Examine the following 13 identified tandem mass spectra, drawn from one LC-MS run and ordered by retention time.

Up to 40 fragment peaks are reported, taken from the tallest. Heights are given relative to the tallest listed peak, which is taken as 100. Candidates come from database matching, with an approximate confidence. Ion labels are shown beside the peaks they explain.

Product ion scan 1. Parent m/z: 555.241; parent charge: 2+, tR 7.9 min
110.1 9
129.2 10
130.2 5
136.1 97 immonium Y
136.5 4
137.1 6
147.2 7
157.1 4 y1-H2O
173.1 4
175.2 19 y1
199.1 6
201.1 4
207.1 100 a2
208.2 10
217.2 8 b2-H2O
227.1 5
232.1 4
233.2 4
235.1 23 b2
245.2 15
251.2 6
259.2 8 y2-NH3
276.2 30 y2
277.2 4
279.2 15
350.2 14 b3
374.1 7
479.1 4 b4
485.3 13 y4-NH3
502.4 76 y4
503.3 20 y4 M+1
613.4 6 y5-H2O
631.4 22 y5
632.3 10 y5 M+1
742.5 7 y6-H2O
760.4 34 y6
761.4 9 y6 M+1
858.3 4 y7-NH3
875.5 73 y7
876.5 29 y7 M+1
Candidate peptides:
#1 AYDEEPETR, 99%
Mods: none | Bond coverage: 6 of 8 | Protein: Cyclin-Q (412342, A0A7M7G954) | Residues: 261-269 | Organism: Apis mellifera

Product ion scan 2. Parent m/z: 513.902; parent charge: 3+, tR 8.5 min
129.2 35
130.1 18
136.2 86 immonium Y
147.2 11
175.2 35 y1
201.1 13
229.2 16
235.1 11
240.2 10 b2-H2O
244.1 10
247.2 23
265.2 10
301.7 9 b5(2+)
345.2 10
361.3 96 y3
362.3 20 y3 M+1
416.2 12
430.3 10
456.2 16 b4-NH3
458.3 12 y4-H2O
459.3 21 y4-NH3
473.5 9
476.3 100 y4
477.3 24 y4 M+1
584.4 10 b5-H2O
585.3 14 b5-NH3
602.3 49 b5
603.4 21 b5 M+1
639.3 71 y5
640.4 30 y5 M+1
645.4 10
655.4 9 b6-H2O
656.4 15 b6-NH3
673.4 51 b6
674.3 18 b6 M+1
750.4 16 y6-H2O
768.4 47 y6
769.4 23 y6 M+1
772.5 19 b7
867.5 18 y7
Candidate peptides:
#1 KETNEAVEYN(deam)GER, 95%
Mods: deamidation on N10 | Bond coverage: 7 of 12 | Protein: Protein disulfide-isomerase (LOC551435, A0A7M7SQD3) | Residues: 446-458 | Organism: Apis mellifera

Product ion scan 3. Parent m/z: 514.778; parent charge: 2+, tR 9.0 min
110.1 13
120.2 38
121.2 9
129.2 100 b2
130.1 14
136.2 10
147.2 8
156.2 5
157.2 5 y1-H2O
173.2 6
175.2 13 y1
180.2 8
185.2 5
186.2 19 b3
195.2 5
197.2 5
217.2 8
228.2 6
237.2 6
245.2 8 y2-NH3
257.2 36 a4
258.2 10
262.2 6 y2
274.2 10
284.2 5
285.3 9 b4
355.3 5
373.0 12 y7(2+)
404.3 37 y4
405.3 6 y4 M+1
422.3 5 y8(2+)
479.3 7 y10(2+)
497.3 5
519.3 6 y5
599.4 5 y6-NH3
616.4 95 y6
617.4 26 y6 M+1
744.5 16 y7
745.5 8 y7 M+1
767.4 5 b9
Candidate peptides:
#1 AGGVKPDAASR, 99%
Mods: none | Bond coverage: 9 of 10 | Protein: Apolipophorins (LOC408961, A0A7M7SQ18) | Residues: 309-319 | Organism: Apis mellifera

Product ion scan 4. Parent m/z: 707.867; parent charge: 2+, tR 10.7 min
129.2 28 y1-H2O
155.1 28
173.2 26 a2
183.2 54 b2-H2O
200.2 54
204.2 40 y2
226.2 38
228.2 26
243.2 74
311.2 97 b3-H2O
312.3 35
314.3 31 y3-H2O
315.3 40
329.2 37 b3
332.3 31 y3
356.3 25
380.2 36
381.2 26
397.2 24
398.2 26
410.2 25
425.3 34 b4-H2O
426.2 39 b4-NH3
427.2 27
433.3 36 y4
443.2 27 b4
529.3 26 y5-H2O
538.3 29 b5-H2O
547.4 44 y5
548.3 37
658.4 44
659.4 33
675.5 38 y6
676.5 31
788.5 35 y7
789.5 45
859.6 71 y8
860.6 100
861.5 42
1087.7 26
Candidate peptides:
#1 EAQNIAIQNTQGK, 99%
Mods: none | Bond coverage: 9 of 12 | Protein: Hexamerin 110 (Hex110, A0A7M6UMR7) | Residues: 174-186 | Organism: Apis mellifera

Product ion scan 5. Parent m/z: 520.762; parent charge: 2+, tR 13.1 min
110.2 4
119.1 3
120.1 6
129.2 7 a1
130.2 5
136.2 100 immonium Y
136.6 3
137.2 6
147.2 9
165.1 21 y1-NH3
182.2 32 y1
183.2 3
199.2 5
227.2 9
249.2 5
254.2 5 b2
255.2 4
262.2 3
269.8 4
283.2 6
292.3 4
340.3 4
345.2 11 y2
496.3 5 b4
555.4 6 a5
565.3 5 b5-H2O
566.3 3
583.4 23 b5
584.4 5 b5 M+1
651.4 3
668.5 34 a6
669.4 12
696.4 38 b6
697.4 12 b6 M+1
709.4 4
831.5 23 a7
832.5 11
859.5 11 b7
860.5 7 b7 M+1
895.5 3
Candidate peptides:
#1 RPQNSLYY, 99%
Mods: none | Bond coverage: 5 of 7 | Protein: Hemocytin isoform X1 (LOC411597, A0A7M7GRN2) | Residues: 2500-2507 | Organism: Apis mellifera

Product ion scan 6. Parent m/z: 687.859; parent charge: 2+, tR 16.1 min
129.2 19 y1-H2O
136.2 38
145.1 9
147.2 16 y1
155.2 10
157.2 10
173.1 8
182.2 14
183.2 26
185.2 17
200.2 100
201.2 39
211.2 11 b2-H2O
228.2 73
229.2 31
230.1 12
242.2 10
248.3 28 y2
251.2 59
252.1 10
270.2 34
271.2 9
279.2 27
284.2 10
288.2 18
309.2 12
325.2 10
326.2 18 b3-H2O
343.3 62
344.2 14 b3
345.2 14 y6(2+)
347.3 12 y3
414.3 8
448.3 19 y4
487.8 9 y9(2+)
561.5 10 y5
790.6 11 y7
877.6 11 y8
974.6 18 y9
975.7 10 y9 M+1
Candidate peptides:
#1 LDN(deam)GPSTQITVTK, 99%
Mods: deamidation on N3 | Bond coverage: 10 of 12 | Protein: Pyruvate dehydrogenase E1 component subunit alpha (551103, A0A7M7H5K1) | Residues: 51-63 | Organism: Apis mellifera

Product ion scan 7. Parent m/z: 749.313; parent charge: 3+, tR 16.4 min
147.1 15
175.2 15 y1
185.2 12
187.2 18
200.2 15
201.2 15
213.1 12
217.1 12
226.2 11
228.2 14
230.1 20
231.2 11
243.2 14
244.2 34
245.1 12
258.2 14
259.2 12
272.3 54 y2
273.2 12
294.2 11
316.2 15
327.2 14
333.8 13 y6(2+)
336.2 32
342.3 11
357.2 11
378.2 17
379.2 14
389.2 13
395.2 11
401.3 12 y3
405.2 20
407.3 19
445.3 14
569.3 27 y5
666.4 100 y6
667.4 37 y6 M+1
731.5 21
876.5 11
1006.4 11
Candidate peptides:
#1 GGGEEEDDLTQGM(ox)EDPPAEPR with an M+1 precursor, 90%
Mods: oxidation on M13 | Bond coverage: 5 of 20 | Protein: SWI/SNF complex subunit SMARCC2 (LOC409501, A0A7M7M5L0) | Residues: 338-358 | Organism: Apis mellifera

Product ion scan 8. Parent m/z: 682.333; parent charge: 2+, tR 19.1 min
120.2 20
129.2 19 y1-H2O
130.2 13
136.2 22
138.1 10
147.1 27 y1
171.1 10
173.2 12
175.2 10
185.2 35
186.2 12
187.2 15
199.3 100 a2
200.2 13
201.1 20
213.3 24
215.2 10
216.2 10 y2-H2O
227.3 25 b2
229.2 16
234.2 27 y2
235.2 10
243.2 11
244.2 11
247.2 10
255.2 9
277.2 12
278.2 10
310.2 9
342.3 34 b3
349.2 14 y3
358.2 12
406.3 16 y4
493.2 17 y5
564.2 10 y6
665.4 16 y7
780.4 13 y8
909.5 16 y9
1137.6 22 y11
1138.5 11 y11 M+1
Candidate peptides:
#1 IIDLEDTASGN(deam)SK, 98%
Mods: deamidation on N11 | Bond coverage: 11 of 12 | Protein: Uncharacterized protein LOC724160 isoform X1 (724160, A0A7M7FXS7) | Residues: 83-95 | Organism: Apis mellifera

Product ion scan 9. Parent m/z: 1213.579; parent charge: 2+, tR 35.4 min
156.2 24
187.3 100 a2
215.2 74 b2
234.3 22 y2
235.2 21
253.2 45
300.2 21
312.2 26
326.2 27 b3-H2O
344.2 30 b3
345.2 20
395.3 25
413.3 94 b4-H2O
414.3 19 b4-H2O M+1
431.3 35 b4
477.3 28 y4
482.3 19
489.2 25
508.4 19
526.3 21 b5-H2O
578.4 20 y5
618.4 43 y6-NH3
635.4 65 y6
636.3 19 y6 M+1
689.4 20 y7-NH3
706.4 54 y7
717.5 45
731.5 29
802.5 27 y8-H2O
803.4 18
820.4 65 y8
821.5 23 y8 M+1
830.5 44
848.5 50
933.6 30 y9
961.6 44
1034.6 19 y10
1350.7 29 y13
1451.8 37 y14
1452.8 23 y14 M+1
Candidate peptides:
#1 TIESISETLTSNDTLNAGTNESK with an M+1 precursor, 85%
Mods: none | Bond coverage: 13 of 22 | Protein: Enolase-phosphatase E1 (LOC411809, A0A7M7L4F2) | Residues: 417-439 | Organism: Apis mellifera

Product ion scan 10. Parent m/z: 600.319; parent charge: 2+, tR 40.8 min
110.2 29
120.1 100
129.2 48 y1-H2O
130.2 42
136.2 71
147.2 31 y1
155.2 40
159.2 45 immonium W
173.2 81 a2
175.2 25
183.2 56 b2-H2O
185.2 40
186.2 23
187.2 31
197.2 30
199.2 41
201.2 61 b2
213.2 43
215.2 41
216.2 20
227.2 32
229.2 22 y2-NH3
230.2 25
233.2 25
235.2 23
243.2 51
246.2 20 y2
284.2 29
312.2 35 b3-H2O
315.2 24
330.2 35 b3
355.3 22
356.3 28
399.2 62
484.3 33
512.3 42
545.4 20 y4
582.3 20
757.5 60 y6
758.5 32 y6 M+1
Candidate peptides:
#1 EAELPDWLVK, 99%
Mods: none | Bond coverage: 6 of 9 | Protein: ATP-dependent helicase brm (LOC551881, A0A7M7MSJ5) | Residues: 1752-1761 | Organism: Apis mellifera

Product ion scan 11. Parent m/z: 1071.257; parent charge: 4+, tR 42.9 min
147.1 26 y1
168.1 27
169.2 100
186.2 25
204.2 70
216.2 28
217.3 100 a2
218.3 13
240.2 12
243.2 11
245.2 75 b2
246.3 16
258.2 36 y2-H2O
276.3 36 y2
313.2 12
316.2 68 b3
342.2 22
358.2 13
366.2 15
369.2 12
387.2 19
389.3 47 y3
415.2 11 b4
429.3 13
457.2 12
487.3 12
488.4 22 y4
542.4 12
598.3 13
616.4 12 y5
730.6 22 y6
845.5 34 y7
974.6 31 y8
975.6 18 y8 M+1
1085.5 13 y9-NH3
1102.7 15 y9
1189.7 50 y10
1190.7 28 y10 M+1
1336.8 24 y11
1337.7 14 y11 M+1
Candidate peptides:
#1 LMAVDTYTSESEKPVAEHLSPEDSLSQFSQEDNQVIEK with an M+1 precursor, 90%
Mods: none | Bond coverage: 14 of 37 | Protein: Host cell factor 1 isoform X1 (LOC551801, A0A7M7IJP2) | Residues: 1126-1163 | Organism: Apis mellifera

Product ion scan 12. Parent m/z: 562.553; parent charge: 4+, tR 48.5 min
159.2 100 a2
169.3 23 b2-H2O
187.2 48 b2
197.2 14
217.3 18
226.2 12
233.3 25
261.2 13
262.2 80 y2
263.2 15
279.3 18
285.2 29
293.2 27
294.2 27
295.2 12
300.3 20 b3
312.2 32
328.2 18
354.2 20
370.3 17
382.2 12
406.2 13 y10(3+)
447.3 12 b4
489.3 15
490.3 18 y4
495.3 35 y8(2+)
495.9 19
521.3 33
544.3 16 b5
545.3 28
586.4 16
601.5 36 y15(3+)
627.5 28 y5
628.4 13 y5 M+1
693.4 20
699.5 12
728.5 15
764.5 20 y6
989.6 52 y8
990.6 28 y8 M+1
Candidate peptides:
#1 SVIFPPVYEILPQHHLDSR, 99%
Mods: none | Bond coverage: 10 of 18 | Protein: Hexamerin 110 (Hex110, A0A7M6UMR7) | Residues: 152-170 | Organism: Apis mellifera

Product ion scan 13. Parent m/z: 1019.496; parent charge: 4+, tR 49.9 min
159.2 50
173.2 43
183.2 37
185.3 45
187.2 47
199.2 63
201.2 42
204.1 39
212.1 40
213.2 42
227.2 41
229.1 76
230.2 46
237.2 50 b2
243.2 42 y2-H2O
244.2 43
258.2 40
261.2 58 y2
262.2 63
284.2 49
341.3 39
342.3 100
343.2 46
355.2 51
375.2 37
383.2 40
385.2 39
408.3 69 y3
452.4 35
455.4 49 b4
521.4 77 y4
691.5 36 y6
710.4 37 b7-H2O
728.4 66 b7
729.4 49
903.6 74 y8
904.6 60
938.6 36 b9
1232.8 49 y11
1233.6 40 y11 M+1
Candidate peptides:
#1 VHFAEGSPLTEQSPGGFGEQSTEDQLLSIEPDAVIFNK with an M+1 precursor, 90%
Mods: none | Bond coverage: 10 of 37 | Protein: Motile sperm domain-containing protein 2 (409739, A0A7M7TEZ2) | Residues: 259-296 | Organism: Apis mellifera

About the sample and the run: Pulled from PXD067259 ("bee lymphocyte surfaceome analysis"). Organism of origin: Apis mellifera. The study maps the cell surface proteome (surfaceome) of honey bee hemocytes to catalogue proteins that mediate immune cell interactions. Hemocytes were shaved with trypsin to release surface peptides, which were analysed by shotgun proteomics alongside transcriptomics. Hemolymph hemocytes pelleted, washed with EDTA-DPBS or EDTA-ABC, cell-surface shaving with trypsin 1 h at 37°C, supernatant further digested 16 h, Omix tip cleanup; nano LC (uPAC column) on Orbitrap Exploris 240, 60 min DDA shotgun. Experimental condition: material: hemocytes; extract: cell-surface tryptic shaving peptides. Proteins were proteolysed with trypsin. Acquired on Orbitrap Exploris 240 with HCD. Low-resolution MS/MS; allow 0.5 m/z on fragment masses.